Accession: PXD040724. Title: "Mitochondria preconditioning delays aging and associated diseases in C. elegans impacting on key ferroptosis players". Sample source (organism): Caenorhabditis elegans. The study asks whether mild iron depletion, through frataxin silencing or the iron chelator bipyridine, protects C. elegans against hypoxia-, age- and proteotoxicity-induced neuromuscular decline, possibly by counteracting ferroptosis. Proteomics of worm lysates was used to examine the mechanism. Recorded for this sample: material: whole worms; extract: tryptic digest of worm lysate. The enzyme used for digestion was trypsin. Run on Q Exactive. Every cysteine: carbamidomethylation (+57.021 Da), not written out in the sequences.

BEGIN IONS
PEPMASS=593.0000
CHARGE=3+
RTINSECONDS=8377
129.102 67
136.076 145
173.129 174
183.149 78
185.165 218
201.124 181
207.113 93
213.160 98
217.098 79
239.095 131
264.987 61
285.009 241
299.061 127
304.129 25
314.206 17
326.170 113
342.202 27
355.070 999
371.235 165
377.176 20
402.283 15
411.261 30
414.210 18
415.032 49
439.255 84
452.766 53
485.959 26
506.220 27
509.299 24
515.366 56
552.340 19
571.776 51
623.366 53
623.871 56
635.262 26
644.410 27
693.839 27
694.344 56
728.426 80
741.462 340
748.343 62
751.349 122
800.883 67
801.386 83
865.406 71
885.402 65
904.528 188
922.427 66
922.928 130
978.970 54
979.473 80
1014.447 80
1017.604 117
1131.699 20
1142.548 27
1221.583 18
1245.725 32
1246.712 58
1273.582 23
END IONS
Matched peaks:
402.283: y(3)
515.366: y(4)
644.410: y(5)
741.462: y(6)
371.235: y(6)(2+)
904.528: y(7)
452.766: y(7)(2+)
1017.604: y(8)
1245.725: y(10)
623.366: y(10)(2+)
728.426: y(12)(2+)
485.959: y(12)(3+)
217.098: b(2)-18
304.129: b(3)-18
207.113: a(2)
326.170: PID internal
342.202: IDI internal
439.255: PIDI internal
552.340: PIDII internal
136.076: immonium Y
623.871: y(10)(2+) 13C
Possible sequences:
1) FSSPIDIIYPELVKR (prob. 99%)
Mods: none
Calculated mass: 1775.9822 Da
Bond coverage: 8 of 14
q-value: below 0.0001
Source protein: Kynureninase (kynu-1, Q18026)
Position in protein: 421-435
Measured neutral mass: 1775.978 Da
Order not fixed by the main ion series: F1-S3, P4-I5, D6-I7, V13-R15